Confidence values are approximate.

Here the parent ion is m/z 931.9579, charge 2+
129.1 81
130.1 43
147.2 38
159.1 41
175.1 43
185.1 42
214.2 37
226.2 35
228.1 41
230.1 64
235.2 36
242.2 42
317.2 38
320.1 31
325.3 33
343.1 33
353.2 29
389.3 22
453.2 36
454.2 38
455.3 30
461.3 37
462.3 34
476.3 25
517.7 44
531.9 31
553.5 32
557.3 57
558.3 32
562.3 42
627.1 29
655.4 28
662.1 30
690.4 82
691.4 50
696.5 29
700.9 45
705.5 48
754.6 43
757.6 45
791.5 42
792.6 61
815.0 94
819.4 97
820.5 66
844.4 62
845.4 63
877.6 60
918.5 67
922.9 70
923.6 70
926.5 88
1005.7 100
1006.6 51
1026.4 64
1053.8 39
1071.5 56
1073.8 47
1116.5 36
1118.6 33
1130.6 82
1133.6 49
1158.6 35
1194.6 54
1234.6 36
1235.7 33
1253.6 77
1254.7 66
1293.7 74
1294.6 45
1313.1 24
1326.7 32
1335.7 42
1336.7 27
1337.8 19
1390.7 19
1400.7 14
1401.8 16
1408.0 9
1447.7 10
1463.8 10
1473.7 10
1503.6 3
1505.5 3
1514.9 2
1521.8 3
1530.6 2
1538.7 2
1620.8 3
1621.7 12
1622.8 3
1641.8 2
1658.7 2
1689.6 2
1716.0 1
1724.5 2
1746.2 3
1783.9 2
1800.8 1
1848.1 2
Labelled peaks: y1-H2O (129.1), y1 (147.2), a2 (214.2), b2 (242.2), b3-H2O (325.3), b3 (343.1), b4-H2O (453.2), b4-NH3 (454.2), precursor-H2O++ (922.9), y7 (926.5), y8 (1073.8), y9 (1130.6), y10 (1293.7), y10 M+1 (1294.6), b12 (1447.7), y12-NH3 (1503.6), y13 (1621.7), y13 M+1 (1622.8)
Best hit: QITQVYGFYDECLRK
Est. probability: 99%
Other possibilities: nothing close
Modified residues: none
Molecular formula: C84H127N21O25S
Matched intensity: 21%
Backbone bonds with an ion: 8 of 14
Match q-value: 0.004
Precursor neutral mass: 1861.901 Da

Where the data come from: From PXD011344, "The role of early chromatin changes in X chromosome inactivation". Species sampled: Mus musculus. Recorded for this sample: strain: TX1072 female embryonic stem cell line or derived clone; material: embryonic stem cell nuclear extract; extract: anti-FLAG immunoprecipitation, on-bead digest. Protease: trypsin. Precursors were fragmented using HCD; instrument: Orbitrap Fusion. Expect fragment mass errors of up to 0.5 m/z.